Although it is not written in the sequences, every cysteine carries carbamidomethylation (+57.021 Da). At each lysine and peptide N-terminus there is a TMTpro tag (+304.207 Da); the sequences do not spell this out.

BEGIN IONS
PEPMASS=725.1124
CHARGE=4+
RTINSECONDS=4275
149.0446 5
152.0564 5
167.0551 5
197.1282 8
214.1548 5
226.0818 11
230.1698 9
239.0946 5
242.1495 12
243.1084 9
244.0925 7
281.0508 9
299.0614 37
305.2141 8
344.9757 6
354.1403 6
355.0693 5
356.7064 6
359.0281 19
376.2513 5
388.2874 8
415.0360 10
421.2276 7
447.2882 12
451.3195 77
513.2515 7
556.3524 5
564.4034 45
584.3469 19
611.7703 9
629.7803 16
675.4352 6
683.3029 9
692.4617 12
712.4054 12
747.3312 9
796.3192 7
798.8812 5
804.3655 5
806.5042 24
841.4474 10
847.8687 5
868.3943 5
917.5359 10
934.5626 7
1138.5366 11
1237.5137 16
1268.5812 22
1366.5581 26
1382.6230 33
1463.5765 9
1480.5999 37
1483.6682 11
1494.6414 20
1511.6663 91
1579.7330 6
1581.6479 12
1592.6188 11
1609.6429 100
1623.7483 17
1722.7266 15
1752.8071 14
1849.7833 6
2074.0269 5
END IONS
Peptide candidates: {"AAHQES[+79.9663]DNENEIQIQNQLK": "99%"}
Mods: phosphorylation on S6
Formula: C106[13C]14H196N31[15N]4O45P
Calculated mass: 2896.4213 Da
Precursor error: -0.3 ppm
Matched intensity: 72%
Backbone bonds with an ion: 15 of 18
Organism: Mus musculus
Observed mass: 2896.420 Da
Annotation:
214.15  internal IQ-CO
226.08  internal NE-H2O
242.15  internal IQ
243.11  internal QN
244.09  internal NE
305.21  tag ion
356.71  b4^2+
376.25  b1
421.23  b5^2+
447.29  b2
451.32  y1
513.25  b7-H3PO4^2+
556.35  a3
564.40  y2
584.35  b3
675.44  y3-NH3
692.46  y3
712.41  b4
796.32  b11-H2O^2+
806.50  y4
841.45  b5
917.54  y5-NH3
934.56  y5
1237.51  b8
1268.58  b9-H3PO4
1366.56  b9
1382.62  b10-H3PO4
1463.58  b10-NH3
1480.60  b10
1511.67  b11-H3PO4
1581.65  a11
1592.62  b11-NH3
1609.64  b11
1722.73  b12
1752.81  b13-H3PO4

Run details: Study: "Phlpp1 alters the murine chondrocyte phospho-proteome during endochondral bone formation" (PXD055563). The origin of the sample is Mus musculus. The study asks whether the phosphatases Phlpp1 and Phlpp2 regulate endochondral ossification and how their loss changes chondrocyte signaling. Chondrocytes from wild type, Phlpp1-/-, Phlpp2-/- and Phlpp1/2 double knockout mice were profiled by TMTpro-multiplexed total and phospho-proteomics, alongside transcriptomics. Conditions of this sample: material: chondrocytes; extract: phosphopeptide enriched (Fe-NTA); fraction: 03. Digestion was done with trypsin. Acquisition was done on Orbitrap Fusion Lumos.